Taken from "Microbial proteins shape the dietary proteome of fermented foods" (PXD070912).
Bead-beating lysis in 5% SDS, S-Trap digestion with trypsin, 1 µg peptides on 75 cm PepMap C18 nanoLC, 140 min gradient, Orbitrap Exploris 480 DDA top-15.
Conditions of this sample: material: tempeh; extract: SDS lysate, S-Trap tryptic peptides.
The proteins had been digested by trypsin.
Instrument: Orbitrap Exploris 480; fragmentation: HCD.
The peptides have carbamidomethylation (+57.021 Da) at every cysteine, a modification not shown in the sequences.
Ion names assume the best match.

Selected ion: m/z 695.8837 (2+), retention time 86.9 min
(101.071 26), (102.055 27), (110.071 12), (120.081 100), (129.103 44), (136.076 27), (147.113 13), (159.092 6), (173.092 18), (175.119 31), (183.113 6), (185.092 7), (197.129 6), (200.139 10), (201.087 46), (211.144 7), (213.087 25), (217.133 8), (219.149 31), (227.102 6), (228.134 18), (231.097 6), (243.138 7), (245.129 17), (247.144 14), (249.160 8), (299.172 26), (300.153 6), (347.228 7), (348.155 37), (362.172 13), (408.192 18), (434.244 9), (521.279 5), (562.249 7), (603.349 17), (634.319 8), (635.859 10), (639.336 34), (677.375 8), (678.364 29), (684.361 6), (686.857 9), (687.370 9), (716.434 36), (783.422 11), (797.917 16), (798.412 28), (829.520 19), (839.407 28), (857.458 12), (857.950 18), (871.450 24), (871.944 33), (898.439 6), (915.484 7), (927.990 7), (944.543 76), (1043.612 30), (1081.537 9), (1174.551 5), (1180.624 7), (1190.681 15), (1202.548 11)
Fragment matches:
y1+ 147.113
y3+ 347.228
y6+ 603.349
y7+ 716.434
y8+ 829.520
y9+ 944.543
y10+ 1043.612
y11+ 1190.681
b2+ 201.087
b3+ 348.155
b5+ 562.249
y1-H2O+ 129.103
a2+ 173.092
prec-NH3++ 687.370
int INA 299.172
int FVD 362.172
imm E 102.055
imm F 120.081
Rank 1: AEFVDIINAATVK
Chance of being right: 0.99
PTMs: none
Chemical formula: C63H103N15O20
Theoretical neutral mass: 1389.7504 Da
Precursor error: +1.8 ppm
Explained intensity: 46%